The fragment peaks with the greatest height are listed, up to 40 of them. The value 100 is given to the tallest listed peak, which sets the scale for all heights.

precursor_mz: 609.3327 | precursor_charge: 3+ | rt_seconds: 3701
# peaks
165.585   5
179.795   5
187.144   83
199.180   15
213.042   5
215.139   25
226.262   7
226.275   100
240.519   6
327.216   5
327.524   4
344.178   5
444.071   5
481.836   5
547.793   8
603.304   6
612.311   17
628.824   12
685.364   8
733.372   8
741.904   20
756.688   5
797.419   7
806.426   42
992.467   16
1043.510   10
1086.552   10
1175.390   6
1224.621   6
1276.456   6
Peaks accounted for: 1043.510 [y9], 628.824 [y11++ +GR], 685.364 [y12++ +L], 741.904 [y13++ +I], 806.426 [y14++ +E], 215.139 [b2 +TL], 344.178 [b3 +E], 797.419 [y14-H2O++], 187.144 [a2], 327.216 [internal LGR]
Match: TLEILGRPGAYEHLEK
P(correct): 90%
Mods: none
Mass error: +1.6 ppm
Share of listed intensity explained: 47%
Cleavages seen: 5 of 15
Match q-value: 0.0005
Protein match: Glutamate-1-semialdehyde 2,1-aminomutase, chloroplastic (GSA, Q39566)
Location: 349-364
Taxon: Chlamydomonas reinhardtii
Precursor neutral mass: 1824.976 Da
Order not shown by the fragments: T1-L2, G6-R7, P8-K16

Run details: The study covers Synechocystis sp. PCC 6803 and Chlamydomonas reinhardtii. Sample details: extract: co-immunoprecipitation eluate, in-gel trypsin digest. Proteins were cut into peptides with trypsin. Peptide fragmentation: HCD.